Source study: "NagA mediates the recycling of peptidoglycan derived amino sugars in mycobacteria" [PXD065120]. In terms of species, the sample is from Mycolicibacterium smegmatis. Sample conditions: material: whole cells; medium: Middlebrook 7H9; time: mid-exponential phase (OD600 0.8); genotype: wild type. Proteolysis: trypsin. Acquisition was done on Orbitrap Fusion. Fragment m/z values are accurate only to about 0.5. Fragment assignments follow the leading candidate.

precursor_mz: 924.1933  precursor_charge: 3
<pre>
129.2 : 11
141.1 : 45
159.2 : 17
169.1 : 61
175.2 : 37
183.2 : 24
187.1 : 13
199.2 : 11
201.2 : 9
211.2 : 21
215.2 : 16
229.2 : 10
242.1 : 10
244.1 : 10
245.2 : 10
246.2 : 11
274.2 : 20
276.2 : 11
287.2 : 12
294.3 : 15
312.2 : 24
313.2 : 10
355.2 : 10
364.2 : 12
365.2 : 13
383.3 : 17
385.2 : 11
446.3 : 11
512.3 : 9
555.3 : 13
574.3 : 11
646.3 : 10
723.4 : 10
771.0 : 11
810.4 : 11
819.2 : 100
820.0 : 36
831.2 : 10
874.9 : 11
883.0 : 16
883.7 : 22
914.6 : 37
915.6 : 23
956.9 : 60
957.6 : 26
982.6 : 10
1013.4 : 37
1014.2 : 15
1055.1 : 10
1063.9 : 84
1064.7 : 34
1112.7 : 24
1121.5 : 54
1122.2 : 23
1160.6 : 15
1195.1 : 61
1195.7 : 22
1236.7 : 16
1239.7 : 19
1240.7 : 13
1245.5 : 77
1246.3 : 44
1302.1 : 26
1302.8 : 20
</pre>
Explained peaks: [(175.2, "y1 +R"), (246.2, "y2 +A"), (555.3, "y5 +PIV"), (914.6, "y8 +VIF"), (1239.7, "y11 +PLD"), (819.2, "y15^2"), (883.0, "y16^2 +K"), (956.9, "y17^2 +F"), (1013.4, "y18^2 +L"), (1063.9, "y19^2 +T"), (1121.5, "y20^2 +D"), (1195.1, "y21^2 +F"), (1245.5, "y22^2 +T"), (1302.1, "y23^2 +I"), (169.1, "b2 +AP"), (383.3, "b4 +IT"), (229.2, "y2-NH3"), (365.2, "b4-H2O"), (512.3, "b5-H2O"), (141.1, "a2"), (915.6, "y8 isotope"), (1240.7, "y11 isotope")]
Best candidate: APITFDTLFKPGSRPLDVIFPIVAR
How sure: 0.99
Modifications: none; Theoretical neutral mass: 2769.5582 Da; Precursor mass error: -0.0 ppm; Explained intensity: 55%; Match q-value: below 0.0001; Source protein: Immunogenic protein MPB64/MPT64 (MSMEG_1051, A0QRB0); Location: 145-169; Organism: Mycolicibacterium smegmatis; Measured neutral mass: 2769.558 Da; Order not shown by the fragments: A1-P2, P11-R14, P15-D17, V18-F20, P21-V23